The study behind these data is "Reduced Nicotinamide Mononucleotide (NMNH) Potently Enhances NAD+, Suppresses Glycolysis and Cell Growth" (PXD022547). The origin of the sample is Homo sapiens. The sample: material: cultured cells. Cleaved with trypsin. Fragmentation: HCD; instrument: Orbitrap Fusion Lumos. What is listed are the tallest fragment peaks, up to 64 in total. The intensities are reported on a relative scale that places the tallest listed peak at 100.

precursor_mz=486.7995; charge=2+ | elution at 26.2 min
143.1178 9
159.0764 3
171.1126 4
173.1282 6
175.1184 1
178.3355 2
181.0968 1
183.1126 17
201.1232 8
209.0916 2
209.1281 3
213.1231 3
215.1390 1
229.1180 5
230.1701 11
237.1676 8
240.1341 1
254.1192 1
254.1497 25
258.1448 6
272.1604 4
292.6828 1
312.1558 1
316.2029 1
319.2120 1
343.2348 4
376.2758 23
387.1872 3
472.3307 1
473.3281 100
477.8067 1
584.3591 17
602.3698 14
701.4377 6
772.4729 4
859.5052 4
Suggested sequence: ISAVEPK[TMT6plex] (prob. 0.99)
Mods: a TMT 6/10/11-plex tag on K7; Molecular formula: C41[13C]4H78N9[15N]O13; Theoretical neutral mass: 971.5854 Da; Error: -1.0 ppm; Share of listed intensity explained: 89%; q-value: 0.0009; Protein's organism: Homo sapiens; Measured neutral mass: 971.584 Da; Order taken from the database: none
Annotation: [(143.1178, "AV-CO internal"), (159.0764, "SA internal"), (171.1126, "AV internal"), (173.1282, "a2"), (183.1126, "b2-H2O"), (201.1232, "b2"), (229.1180, "VE internal"), (230.1701, "whole tag"), (240.1341, "SAV-H2O internal"), (254.1497, "b3-H2O"), (258.1448, "SAV internal"), (272.1604, "b3"), (376.2758, "y1"), (387.1872, "SAVE internal"), (473.3281, "y2"), (584.3591, "y3-H2O"), (602.3698, "y3"), (701.4377, "y4"), (772.4729, "y5"), (859.5052, "y6")]